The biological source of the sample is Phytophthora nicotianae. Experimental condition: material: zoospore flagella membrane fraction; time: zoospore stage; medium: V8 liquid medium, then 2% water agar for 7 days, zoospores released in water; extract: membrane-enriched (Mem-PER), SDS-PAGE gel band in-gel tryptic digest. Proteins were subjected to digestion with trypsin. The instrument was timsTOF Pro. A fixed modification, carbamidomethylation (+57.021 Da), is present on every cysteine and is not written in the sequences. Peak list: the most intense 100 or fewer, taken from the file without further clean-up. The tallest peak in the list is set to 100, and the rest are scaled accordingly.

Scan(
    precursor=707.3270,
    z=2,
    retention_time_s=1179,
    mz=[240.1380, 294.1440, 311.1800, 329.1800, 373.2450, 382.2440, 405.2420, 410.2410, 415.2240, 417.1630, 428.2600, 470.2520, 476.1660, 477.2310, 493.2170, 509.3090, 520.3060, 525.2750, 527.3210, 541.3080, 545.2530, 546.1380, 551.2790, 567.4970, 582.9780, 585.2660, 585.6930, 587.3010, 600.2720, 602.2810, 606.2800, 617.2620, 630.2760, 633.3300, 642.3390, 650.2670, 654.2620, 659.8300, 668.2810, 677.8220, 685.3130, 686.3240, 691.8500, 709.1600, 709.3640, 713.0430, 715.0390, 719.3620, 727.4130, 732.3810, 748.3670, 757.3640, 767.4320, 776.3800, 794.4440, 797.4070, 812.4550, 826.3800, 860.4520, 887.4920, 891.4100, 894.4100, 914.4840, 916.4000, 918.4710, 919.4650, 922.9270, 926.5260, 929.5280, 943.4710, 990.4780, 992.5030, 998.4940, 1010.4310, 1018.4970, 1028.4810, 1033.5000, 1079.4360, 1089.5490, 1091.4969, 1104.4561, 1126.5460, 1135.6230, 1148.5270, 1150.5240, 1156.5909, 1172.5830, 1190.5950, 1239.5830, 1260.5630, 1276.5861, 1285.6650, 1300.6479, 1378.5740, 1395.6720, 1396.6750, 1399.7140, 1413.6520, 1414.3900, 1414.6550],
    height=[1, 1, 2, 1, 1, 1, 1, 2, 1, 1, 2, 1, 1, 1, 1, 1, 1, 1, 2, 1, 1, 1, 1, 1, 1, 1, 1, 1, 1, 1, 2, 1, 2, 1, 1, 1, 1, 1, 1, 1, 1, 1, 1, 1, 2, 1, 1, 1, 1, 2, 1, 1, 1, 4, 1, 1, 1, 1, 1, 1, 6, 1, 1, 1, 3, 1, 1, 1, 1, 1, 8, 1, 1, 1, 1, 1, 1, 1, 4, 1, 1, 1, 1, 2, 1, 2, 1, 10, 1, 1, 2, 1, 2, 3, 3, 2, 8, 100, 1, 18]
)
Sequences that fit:
- HQDDWVLDTER | fairly confident, 90%
Modifications: none | Mass error: +5.2 ppm | Matched intensity: 5% | Protein match: Lateral signaling target protein 2 (AM587_10003934, W2I6D7) | Residues: 25-35 | Measured neutral mass: 1412.639 Da | Residues the ladder does not order: D8-R11
Ions assigned: y10-NH3 2+ (630.2760) | y5 (633.3300) | y6 (732.3810) | b7 (894.4100) | y7 (918.4710) | y8 (1033.5000) | y9 (1148.5270) | y10 (1276.5861)